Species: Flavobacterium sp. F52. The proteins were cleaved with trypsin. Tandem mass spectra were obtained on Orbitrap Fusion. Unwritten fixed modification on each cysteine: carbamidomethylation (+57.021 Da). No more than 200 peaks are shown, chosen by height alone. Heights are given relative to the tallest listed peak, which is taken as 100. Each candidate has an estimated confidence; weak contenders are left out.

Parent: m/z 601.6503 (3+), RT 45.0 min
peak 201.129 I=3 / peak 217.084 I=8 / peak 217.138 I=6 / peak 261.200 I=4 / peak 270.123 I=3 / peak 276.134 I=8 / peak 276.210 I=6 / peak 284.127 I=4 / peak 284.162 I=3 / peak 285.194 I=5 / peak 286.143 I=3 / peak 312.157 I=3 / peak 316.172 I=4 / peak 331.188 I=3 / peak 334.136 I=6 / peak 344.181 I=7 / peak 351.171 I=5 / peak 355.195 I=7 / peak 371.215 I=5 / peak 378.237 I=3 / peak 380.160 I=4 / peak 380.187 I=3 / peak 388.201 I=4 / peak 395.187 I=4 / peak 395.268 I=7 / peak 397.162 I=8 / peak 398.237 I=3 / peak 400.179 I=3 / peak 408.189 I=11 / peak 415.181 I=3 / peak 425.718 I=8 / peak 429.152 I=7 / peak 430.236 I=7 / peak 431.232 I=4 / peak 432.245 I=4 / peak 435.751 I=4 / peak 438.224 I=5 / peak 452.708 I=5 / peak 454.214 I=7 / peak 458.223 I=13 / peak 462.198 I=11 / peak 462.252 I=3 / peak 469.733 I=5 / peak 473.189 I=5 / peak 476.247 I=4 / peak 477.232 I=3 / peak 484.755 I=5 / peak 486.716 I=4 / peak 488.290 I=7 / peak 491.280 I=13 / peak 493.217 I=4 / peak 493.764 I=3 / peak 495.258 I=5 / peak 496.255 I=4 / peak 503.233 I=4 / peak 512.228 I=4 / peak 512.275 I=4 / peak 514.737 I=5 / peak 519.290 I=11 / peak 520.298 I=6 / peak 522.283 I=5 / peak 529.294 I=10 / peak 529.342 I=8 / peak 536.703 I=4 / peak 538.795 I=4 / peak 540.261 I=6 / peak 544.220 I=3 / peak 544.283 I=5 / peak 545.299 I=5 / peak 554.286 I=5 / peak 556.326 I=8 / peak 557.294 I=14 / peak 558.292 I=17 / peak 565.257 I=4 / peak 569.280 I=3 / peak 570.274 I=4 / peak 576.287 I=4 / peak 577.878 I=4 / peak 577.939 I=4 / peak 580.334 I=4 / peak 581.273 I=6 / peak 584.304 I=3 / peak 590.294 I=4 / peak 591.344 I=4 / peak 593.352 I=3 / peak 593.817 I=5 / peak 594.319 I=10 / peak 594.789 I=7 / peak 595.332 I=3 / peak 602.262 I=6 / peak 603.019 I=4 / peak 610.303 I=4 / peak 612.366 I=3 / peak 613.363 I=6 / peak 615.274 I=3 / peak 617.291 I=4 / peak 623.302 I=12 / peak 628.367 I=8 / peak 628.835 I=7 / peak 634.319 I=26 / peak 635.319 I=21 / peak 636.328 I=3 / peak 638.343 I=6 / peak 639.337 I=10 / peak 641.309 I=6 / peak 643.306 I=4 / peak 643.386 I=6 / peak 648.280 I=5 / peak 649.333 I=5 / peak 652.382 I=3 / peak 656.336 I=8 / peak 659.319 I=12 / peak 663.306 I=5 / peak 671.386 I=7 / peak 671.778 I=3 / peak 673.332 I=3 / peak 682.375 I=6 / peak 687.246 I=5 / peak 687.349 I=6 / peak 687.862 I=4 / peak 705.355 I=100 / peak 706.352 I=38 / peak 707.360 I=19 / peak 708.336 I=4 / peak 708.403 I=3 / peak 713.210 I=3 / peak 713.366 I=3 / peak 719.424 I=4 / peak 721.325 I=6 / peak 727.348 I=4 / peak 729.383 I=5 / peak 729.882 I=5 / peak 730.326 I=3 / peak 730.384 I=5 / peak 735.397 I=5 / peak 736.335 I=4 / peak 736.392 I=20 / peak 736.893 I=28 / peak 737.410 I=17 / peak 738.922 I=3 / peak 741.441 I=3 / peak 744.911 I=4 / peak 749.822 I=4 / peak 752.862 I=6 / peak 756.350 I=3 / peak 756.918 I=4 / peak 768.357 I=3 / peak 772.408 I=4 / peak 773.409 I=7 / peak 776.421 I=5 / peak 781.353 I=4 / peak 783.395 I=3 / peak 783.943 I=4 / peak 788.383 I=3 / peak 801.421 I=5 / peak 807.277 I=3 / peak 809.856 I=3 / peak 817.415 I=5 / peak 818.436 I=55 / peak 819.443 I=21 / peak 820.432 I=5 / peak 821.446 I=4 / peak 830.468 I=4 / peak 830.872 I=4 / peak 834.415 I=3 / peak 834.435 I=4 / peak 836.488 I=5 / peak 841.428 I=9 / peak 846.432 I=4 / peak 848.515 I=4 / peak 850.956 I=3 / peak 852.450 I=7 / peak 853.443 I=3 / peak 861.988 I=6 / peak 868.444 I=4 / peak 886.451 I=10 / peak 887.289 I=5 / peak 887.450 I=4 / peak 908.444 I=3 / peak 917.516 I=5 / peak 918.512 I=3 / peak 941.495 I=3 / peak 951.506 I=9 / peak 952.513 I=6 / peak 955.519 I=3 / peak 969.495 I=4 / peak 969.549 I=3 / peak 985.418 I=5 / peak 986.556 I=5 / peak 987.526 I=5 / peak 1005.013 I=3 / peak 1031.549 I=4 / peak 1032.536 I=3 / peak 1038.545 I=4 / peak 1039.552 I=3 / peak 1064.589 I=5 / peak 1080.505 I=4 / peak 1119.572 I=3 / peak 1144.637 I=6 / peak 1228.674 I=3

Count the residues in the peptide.
16 residues long.

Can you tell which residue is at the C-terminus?
K = lysine.

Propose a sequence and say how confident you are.
DTLVTELNVLADFQPK - very likely

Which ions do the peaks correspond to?
  217.084 b2
  312.157 b3-H2O
  344.181 y6-H2O++
  355.195 y3-NH3
  398.237 NVLA internal
  458.223 TELN internal
  462.198 ADFQ internal
  512.275 b5-H2O
  519.290 y4
  520.298 y4 isotope
  617.291 y5-NH3
  628.835 y11-NH3++
  634.319 y5
  635.319 y5 isotope
  636.328 y5 2nd isotope
  641.309 b6-H2O
  659.319 b6
  687.349 y6-H2O
  687.862 y12++
  705.355 y6
  737.410 y13++
  772.408 b7
  801.421 y7-NH3
  818.436 y7
  819.443 y7 isotope
  868.444 b8-H2O
  886.451 b8
  887.450 b8 isotope
  917.516 y8
  918.512 y8 isotope
  1031.549 y9
  1144.637 y10

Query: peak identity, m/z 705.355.
The peak at m/z 705.355 comes from y6, that is, the last 6 residues (ADFQPK), charge 1+.

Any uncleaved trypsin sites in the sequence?
Zero missed sites.

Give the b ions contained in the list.
b2, b6, b7 and b8.

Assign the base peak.
Peak m/z 705.355 -> y6: the last 6 residues (ADFQPK), charge 1+.